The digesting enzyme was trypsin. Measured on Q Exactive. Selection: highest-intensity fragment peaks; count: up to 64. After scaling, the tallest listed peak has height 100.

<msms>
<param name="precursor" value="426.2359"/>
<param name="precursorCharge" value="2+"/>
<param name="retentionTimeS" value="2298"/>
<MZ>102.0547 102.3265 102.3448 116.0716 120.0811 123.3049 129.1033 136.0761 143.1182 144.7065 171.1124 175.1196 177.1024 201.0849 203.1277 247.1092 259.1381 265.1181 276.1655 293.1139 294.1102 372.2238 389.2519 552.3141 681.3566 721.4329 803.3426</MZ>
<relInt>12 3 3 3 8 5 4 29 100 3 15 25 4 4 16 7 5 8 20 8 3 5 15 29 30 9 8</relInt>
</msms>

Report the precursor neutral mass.
It comes to 850.457 Da, via (m/z − 1.00728) × 2.

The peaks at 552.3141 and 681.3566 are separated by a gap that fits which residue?
Observed difference: 129.0425. Matching residue: glutamate (E). Residue mass: 129.0426.

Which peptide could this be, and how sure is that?
* GIEYLTR - almost certain, 98%

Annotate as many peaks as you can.
102.05  imm. E
136.08  imm. Y
143.12  a_2
171.11  b_2
175.12  y_1
259.14  y_2-NH3
265.12  internal-EY-CO
276.17  y_2
293.11  internal-EY
372.22  y_3-NH3
389.25  y_3
552.31  y_4
681.36  y_5

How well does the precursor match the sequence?
Compared with the calculated m/z (426.2347), the error amounts to +2.8 ppm.

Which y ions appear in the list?
y1, y2, y3, y4 and y5.

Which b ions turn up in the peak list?
b2.

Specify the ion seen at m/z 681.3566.
Peak at m/z 681.3566, assigned y_5: the last 5 residues (EYLTR), charge 1+.